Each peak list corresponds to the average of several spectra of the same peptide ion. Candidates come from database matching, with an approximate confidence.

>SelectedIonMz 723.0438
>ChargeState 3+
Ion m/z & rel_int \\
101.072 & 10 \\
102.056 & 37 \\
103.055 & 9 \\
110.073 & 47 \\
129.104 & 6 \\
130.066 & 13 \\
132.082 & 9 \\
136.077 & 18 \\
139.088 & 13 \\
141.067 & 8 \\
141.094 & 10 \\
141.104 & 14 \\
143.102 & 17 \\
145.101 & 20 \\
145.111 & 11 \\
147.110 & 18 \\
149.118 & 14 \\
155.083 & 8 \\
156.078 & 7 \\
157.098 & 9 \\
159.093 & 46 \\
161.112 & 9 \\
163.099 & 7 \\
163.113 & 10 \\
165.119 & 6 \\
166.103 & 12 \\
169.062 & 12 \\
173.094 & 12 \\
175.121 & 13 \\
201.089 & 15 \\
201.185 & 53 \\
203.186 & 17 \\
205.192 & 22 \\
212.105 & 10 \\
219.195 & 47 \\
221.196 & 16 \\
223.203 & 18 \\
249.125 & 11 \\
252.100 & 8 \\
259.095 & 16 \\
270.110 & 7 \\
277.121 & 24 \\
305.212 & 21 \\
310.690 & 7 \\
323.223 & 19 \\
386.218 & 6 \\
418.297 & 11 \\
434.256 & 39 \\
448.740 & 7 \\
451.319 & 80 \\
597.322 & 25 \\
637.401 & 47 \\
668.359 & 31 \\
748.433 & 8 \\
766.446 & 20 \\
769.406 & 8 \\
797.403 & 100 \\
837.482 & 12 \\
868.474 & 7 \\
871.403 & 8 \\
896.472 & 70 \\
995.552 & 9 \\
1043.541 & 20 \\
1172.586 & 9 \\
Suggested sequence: (itraq8)-EYAEVFEGTAEWK(itraq8)
Conf.: 99%
Cleavages seen: 11 of 12 | Source protein: Aconitate hydratase A (acnA, P25516) | Position in protein: 609-621 | Taxon: Escherichia coli
Peaks accounted for: imm. E 102.056, imm. Y 136.077, internal TA-CO 145.101, internal TA-H2O 155.083, imm. W 159.093, internal TA 173.094, internal AE 201.089, internal FE-CO 249.125, internal FE 277.121, tag ion 305.212, y2-NH3^2 310.690, b1 434.256, y1 451.319, b2 597.322, y2 637.401, b3 668.359, y3-H2O 748.433, y3 766.446, a4 769.406, b4 797.403, y4 837.482, a5 868.474, b5 896.472, y6 995.552, b6 1043.541, b7 1172.586

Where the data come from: Derived from Escherichia coli. Fragmentation = HCD.